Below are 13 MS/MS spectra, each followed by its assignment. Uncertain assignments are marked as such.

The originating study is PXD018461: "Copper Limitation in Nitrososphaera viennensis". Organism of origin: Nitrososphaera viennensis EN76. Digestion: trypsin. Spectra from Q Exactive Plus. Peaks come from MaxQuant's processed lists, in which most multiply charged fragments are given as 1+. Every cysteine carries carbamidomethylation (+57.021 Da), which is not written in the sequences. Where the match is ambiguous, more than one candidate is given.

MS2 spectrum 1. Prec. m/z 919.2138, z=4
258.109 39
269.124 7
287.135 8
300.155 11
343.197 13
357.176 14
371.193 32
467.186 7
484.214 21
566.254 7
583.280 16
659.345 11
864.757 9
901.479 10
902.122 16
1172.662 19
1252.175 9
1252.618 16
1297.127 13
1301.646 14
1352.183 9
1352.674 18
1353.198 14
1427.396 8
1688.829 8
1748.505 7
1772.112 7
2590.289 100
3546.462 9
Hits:
1. AGGTNTVADAIISDDSGSIKLSLWGDDINKIQAGDR - low
Annotation:
* 659.345 = y6
* 901.479 = y8
* 1301.646 = y12
* 2590.289 = y24
* 1352.183 = y25 2+
* 287.135 = b4
* 269.124 = b4-H2O
* 484.214 = b6-H2O
* 583.280 = b7-H2O
* 258.109 = int ADA
* 300.155 = int DAI
* 357.176 = int VADA
* 371.193 = int ADAI
* 1352.674 = y25 2+ 13C

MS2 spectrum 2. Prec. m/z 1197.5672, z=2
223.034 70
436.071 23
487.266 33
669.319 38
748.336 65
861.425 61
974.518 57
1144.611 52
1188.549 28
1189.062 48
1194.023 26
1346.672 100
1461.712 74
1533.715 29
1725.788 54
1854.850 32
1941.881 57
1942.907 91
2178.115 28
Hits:
1. ITTHSETYDSDAVIICTGASPR - high
Annotation:
* 487.266 = y5
* 748.336 = y7
* 861.425 = y8
* 974.518 = y9
* 1144.611 = y11
* 1346.672 = y13
* 1461.712 = y14
* 1725.788 = y16
* 1854.850 = y17
* 1941.881 = y18
* 669.319 = b6
* 1533.715 = b14
* 1188.549 = parent-H2O 2+
* 1189.062 = parent-NH3 2+

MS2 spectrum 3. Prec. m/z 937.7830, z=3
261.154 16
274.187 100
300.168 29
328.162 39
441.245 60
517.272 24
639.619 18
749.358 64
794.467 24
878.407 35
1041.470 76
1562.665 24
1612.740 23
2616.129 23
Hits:
1. DVKLPLQIDVEDFEEYETMQDVR - high
Annotation:
* 274.187 = y2
* 517.272 = y4
* 749.358 = y6
* 878.407 = y7
* 1041.470 = y8
* 794.467 = b7

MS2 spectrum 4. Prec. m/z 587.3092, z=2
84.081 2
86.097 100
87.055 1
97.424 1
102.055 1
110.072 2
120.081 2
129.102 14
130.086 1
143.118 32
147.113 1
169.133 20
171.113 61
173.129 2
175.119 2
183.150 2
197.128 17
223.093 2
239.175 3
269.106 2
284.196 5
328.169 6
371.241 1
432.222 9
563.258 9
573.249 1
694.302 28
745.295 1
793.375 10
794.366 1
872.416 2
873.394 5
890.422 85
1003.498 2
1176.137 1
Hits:
1. AVIPVMMNGNK - very high
Annotation:
* 147.113 = y1
* 432.222 = y4
* 563.258 = y5
* 694.302 = y6
* 793.375 = y7
* 890.422 = y8
* 1003.498 = y9
* 171.113 = b2
* 284.196 = b3
* 129.102 = y1-H2O
* 130.086 = y1-NH3
* 873.394 = y8-NH3
* 143.118 = a2
* 169.133 = int PV-CO
* 197.128 = int PV
* 328.169 = int PVM
* 573.249 = int PVMMN
* 84.081 = imm(K-NH3)
* 86.097 = imm(L/I)
* 87.055 = imm(N)

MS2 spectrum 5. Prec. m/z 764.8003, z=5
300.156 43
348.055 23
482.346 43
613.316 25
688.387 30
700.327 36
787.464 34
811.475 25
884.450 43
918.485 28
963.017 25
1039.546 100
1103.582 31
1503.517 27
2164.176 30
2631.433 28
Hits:
1. RILVVDDNNMIADLAEIILQTAGYSCTKVNEGRK - low
Annotation:
* 963.017 = y17 2+
* 482.346 = b4
* 811.475 = b7
* 1039.546 = b9
* 300.156 = int IAD

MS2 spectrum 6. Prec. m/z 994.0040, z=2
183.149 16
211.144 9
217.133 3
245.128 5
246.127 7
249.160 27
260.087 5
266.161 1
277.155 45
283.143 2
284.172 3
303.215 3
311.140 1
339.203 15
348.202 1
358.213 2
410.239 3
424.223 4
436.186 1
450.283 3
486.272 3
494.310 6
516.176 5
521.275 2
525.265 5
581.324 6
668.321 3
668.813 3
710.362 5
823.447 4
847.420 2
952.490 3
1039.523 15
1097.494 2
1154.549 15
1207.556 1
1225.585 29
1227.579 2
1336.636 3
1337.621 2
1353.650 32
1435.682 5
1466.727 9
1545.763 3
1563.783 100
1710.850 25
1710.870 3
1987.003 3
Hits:
1. IYFPIQADSELEMFRK - very high
Annotation:
* 303.215 = y2
* 450.283 = y3
* 581.324 = y4
* 710.362 = y5
* 823.447 = y6
* 952.490 = y7
* 1039.523 = y8
* 1154.549 = y9
* 1225.585 = y10
* 1353.650 = y11
* 1466.727 = y12
* 1563.783 = y13
* 1710.850 = y14
* 277.155 = b2
* 424.223 = b3
* 521.275 = b4
* 668.321 = y11-H2O 2+
* 668.813 = y11-NH3 2+
* 1545.763 = y13-H2O
* 847.420 = y14-NH3 2+
* 249.160 = a2
* 1987.003 = parent
* 183.149 = int PI-CO
* 211.144 = int PI
* 217.133 = int FP-CO
* 245.128 = int FP
* 283.143 = int YF-CO
* 311.140 = int YF
* 339.203 = int PIQ
* 358.213 = int FPI
* 410.239 = int PIQA
* 486.272 = int FPIQ
* 525.265 = int PIQAD

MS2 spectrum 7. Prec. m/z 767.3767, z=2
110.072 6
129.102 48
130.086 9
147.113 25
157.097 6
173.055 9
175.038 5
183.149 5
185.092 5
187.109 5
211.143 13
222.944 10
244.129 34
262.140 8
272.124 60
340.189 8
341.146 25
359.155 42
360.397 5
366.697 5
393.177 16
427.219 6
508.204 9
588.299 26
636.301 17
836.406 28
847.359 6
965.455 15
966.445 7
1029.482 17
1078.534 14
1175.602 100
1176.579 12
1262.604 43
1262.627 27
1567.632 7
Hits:
1. DGVSPLESIKDMDK - very high
Annotation:
* 147.113 = y1
* 262.140 = y2
* 393.177 = y3
* 508.204 = y4
* 636.301 = y5
* 836.406 = y7
* 965.455 = y8
* 1078.534 = y9
* 1175.602 = y10
* 588.299 = y10 2+
* 1262.627 = y11
* 173.055 = b2
* 272.124 = b3
* 359.155 = b4
* 129.102 = y1-H2O
* 130.086 = y1-NH3
* 341.146 = b4-H2O
* 244.129 = a3
* 157.097 = int GV
* 183.149 = int PL-CO
* 185.092 = int SP
* 187.109 = int VS
* 211.143 = int PL
* 427.219 = int SPLE

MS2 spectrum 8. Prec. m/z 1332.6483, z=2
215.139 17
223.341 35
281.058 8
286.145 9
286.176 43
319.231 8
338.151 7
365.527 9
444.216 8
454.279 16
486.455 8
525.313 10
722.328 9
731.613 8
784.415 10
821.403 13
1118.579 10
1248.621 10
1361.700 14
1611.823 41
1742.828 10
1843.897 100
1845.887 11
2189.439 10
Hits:
1. TLAYSGEVTMSYLMAYVMQAHGIK - high
Annotation:
* 454.279 = y4
* 525.313 = y5
* 784.415 = y7
* 1248.621 = y11
* 1361.700 = y12
* 1611.823 = y14
* 1742.828 = y15
* 1843.897 = y16
* 215.139 = b2
* 286.176 = b3
* 722.328 = b7
* 821.403 = b8

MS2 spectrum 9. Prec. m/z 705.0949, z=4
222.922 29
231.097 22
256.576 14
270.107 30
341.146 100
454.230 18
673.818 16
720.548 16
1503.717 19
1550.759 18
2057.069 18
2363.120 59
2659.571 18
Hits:
1. DGPAIHMAHLEGDSDRREIEEQLAK - low
Annotation:
* 270.107 = b3
* 341.146 = b4
* 454.230 = b5

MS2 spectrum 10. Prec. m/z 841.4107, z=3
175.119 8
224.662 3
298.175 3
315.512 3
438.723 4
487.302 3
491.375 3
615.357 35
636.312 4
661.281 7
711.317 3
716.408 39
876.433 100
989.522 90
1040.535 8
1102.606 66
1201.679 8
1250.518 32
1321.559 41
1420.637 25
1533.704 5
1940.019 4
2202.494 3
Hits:
1. ITTHSETYDSDAVIICTGASPRK - high
Annotation:
* 487.302 = y4
* 615.357 = y6
* 716.408 = y7
* 876.433 = y8
* 438.723 = y8 2+
* 989.522 = y9
* 1102.606 = y10
* 1201.679 = y11
* 1250.518 = b11
* 1321.559 = b12
* 661.281 = b12 2+
* 1420.637 = b13
* 1533.704 = b14
* 298.175 = b3-H2O

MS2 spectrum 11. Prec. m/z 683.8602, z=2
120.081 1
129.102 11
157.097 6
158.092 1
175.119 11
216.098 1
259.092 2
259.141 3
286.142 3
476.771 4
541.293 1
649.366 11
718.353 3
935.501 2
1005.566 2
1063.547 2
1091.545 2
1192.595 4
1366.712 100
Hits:
1. GVEEFRPYITR - very high
Annotation:
* 175.119 = y1
* 649.366 = y5
* 476.771 = y7 2+
* 541.293 = y8 2+
* 157.097 = b2
* 286.142 = b3
* 718.353 = b6
* 1091.545 = b9
* 1192.595 = b10
* 158.092 = y1-NH3
* 259.141 = y2-NH3
* 935.501 = y7-NH3
* 129.102 = a2
* 1366.712 = parent
* 120.081 = imm(F)

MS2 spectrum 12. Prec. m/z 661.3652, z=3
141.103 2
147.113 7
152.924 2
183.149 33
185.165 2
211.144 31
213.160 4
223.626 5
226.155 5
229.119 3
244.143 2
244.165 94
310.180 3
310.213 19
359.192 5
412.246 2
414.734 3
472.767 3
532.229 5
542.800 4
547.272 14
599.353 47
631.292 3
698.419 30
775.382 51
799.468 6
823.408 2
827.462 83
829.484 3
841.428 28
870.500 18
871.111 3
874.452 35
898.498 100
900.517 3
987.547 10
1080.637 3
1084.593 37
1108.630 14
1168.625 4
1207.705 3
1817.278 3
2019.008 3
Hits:
1. RLSLEVEAPLVIDSTDPK - very high
Annotation:
* 147.113 = y1
* 244.165 = y2
* 359.192 = y3
* 547.272 = y5
* 775.382 = y7
* 874.452 = y8
* 1084.593 = y10
* 542.800 = y10 2+
* 599.353 = b5
* 698.419 = b6
* 827.462 = b7
* 898.498 = b8
* 1108.630 = b10
* 1207.705 = b11
* 226.155 = y2-H2O
* 799.468 = a7
* 870.500 = a8
* 1080.637 = a10
* 183.149 = int PL-CO
* 185.165 = int LV-CO
* 211.144 = int PL
* 213.160 = int LV
* 229.119 = int EV
* 310.213 = int PLV

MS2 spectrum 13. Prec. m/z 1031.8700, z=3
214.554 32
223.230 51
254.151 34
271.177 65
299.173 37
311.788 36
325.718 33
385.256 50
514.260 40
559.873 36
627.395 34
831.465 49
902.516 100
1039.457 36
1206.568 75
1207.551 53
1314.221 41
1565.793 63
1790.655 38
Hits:
1. AGAVNTVNNIEGIFKGYNTDIAGFIEPLR - low
Annotation:
* 385.256 = y3
* 831.465 = y7
* 902.516 = y8
* 1565.793 = y14
* 299.173 = b4
* 514.260 = b6
* 271.177 = y2-NH3